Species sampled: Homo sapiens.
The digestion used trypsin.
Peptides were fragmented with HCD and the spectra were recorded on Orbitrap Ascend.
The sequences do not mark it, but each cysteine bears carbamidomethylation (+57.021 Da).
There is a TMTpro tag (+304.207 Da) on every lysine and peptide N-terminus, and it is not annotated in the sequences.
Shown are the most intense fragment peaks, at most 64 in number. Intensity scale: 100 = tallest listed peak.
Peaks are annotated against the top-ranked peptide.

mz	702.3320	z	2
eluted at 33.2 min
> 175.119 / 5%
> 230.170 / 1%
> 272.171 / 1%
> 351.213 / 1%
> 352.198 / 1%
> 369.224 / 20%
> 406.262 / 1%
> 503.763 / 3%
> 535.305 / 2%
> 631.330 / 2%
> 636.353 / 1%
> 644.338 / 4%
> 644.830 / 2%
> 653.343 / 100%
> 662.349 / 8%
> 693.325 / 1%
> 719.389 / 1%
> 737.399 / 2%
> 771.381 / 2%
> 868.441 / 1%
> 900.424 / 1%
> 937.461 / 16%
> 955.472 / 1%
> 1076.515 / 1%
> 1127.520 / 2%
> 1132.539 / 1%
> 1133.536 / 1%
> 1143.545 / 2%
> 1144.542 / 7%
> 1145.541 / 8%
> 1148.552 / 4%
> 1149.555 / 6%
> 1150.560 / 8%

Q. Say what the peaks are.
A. y1 175.119, y2 272.171, y3-H2O 351.213, y3-NH3 352.198, y3 369.224, b1 406.262, b2 535.305, b3 636.353, prec-H3PO4 2+ 653.343, prec-H2O 2+ 693.325, b4-H2O 719.389, b4 737.399, y7-H3PO4 771.381, b5 868.441, y8-H3PO4 900.424, b6-H3PO4 937.461

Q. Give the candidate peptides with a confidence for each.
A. TETTMS(+79.97)PPR, 0.99

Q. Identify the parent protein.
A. Zinc finger protein 646 (ZNF646, O15015), residues 607 to 615.

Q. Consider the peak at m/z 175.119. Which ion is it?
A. The signal at m/z 175.119 is annotated y1: the last residue (R), charge 1+.